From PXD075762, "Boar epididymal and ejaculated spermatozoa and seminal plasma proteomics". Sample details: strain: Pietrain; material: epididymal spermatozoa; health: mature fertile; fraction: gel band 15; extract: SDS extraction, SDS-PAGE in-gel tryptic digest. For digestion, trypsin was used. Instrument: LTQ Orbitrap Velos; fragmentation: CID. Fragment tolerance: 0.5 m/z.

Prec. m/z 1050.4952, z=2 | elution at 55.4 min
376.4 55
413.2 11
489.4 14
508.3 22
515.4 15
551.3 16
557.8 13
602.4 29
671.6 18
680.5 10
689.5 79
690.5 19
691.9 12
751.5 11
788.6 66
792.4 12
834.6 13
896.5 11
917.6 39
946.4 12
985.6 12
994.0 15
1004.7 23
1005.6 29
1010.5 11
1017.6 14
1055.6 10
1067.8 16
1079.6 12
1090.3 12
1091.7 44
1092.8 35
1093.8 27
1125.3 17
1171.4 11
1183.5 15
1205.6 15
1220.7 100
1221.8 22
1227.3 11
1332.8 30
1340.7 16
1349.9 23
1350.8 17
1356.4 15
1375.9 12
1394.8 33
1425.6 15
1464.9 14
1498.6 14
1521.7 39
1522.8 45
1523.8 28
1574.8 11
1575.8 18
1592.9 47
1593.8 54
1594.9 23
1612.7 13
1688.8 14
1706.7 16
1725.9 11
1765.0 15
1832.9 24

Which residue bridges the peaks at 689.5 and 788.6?
Delta = 99.1; match: valine (V) (residue mass 99.1).

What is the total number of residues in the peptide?
21 residues long.

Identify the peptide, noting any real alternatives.
LSSGYAGDEESSEVSLLGSGR (confidence 0.99)

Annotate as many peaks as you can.
ion	m/z
y4	376.4
y5	489.4
y6	602.4
y7	689.5
y8	788.6
y9	917.6
y10	1004.7
y11	1091.7
y12	1220.7
y14	1464.9
y15	1521.7
y16	1592.9
y20²⁺	994.0
b5	508.3
b8	751.5
b12	1183.5
b15	1498.6
y7-H2O	671.6
y16-NH3	1575.8
b16-H2O	1593.8
a6	551.3
y7 iso1	690.5
y11 iso1	1092.8
y12 iso1	1221.8
y15 iso1	1522.8
b16-H2O iso1	1594.9

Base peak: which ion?
m/z 1220.7 corresponds to y12, i.e. the last 12 residues (ESSEVSLLGSGR), charge 1+.

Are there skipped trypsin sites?
Zero.

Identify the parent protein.
Chromosome 16 open reading frame 82 (C16orf82, A0A8W4FQC6), residues 89 to 109.

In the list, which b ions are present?
b5, b8, b12 and b15.